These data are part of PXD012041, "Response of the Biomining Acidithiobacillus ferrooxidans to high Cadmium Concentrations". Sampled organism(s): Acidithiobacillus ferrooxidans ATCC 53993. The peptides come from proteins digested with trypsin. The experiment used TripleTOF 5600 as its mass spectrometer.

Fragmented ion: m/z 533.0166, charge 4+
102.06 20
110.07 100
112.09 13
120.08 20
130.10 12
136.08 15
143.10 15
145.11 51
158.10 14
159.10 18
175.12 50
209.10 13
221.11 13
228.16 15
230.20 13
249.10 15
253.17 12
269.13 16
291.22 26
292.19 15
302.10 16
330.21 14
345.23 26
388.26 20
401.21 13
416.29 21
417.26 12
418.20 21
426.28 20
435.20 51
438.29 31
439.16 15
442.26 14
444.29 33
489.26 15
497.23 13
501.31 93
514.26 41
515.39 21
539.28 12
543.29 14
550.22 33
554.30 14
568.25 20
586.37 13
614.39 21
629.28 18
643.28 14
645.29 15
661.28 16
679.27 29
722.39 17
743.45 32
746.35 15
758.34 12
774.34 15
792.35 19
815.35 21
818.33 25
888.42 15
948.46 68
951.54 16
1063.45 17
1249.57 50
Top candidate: [iTRAQ4plex]-ISVGLEHADDLREDMER
How sure: 0.99
Modifications: an iTRAQ 4-plex tag on the N-terminus
Formula: C85[13C]3H145N26[15N]O32S
Calculated monoisotopic mass: 2128.0341 Da
Precursor mass error: +1.5 ppm
Backbone bonds with an ion: 13 of 16
Protein: O-succinylhomoserine sulfhydrylase (metZ, A0A2W1K030)
Organism: Acidithiobacillus ferrooxidans
Neutral mass: 2128.037 Da
Order taken from the database: I1-S2, M15-E16
Fragment ions: b4+ = 501.31 | y7+ = 948.46 | y3+ = 435.20 | y1+ = 175.12 | y10+ = 1249.57 | internal DLRE = 514.26 | y4+ = 550.22 | b3+ = 444.29 | b6+ = 743.45 | y5+ = 679.27 | b2+ = 345.23 | y6-NH3+ = 818.33 | b5+ = 614.39 | y6++ = 418.20 | b3-H2O+ = 426.28 | internal ADD = 302.10 | b8+ = 951.54 | internal HADD = 439.16 | a1+ = 230.20 | y12++ = 758.34